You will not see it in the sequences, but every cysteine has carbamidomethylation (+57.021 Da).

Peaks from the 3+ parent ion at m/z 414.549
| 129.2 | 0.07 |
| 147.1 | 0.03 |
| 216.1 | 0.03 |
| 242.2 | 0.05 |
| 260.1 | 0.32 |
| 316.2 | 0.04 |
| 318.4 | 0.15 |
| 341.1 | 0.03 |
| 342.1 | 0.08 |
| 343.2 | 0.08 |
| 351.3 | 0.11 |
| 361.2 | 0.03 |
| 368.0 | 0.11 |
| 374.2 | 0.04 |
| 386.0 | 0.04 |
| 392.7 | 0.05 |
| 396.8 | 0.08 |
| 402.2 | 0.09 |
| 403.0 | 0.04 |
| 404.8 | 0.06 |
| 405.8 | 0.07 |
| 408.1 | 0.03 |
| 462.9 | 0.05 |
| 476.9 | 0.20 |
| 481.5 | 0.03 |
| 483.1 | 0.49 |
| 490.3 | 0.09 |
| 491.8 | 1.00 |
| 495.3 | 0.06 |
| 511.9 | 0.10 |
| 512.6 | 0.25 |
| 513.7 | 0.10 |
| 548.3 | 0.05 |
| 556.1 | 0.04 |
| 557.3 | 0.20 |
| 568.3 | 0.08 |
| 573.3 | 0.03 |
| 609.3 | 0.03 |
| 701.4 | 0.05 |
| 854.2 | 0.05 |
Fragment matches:
y1-H2O	129.2
y1	147.1
y2-H2O	242.2
y2	260.1
y6 2+	374.2
b7-H2O 2+	396.8
b7 2+	405.8
b9-H2O 2+ or b9-NH3 2+	483.1
b9 2+	491.8
b5	495.3
y10 2+	557.3
Plausible peptides:
1. KASAHWEGDLK (0.98)
Formula: C55H84N16O17; Explained intensity: 53%; Bond coverage: 5 of 10; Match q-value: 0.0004; Precursor neutral mass: 1240.625 Da

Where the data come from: The digestion used trypsin. MS2 spectra: CID, acquired on LTQ Orbitrap. Fragments were measured at unit resolution, so match them within 0.5 m/z.